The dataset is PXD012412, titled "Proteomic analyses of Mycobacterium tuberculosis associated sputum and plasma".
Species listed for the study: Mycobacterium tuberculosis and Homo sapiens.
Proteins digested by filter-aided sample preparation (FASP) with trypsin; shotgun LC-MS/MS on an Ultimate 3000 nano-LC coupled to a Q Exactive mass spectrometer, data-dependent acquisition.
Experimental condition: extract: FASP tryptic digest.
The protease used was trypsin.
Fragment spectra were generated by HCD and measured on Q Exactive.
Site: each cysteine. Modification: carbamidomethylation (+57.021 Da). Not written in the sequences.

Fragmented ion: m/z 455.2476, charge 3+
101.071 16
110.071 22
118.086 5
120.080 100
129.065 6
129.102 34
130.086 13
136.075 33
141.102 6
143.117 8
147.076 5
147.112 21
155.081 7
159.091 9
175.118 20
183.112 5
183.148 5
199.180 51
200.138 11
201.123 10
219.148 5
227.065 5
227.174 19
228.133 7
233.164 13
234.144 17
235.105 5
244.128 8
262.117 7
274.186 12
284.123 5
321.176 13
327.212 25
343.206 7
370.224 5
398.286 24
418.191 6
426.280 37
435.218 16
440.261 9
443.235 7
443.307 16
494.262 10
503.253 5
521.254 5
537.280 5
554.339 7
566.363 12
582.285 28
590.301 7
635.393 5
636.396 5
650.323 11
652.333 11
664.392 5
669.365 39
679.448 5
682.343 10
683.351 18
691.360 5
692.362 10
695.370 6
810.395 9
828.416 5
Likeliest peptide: RLGVQDLFNSSK
Reliability: 99%
Mods: none; Theoretical neutral mass: 1362.7256 Da; Mass error: -3.4 ppm; Explained intensity: 48%; Protein's organism: Homo sapiens; Precursor neutral mass: 1362.721 Da; Peptide ends: one end was not made by the enzyme; Stretches of unproven order: R1-G3
Labelled peaks:
| m/z | ion |
|---|---|
| 147.11 | y1 |
| 234.14 | y2 |
| 321.18 | y3 |
| 435.22 | y4 |
| 582.29 | y5 |
| 695.37 | y6 |
| 810.40 | y7 |
| 327.21 | b3 |
| 426.28 | b4 |
| 554.34 | b5 |
| 669.37 | b6 |
| 129.10 | y1-H2O |
| 130.09 | y1-NH3 |
| 418.19 | y4-NH3 |
| 652.33 | b6-NH3 |
| 398.29 | a4 |
| 101.07 | imm Q |
| 120.08 | imm F |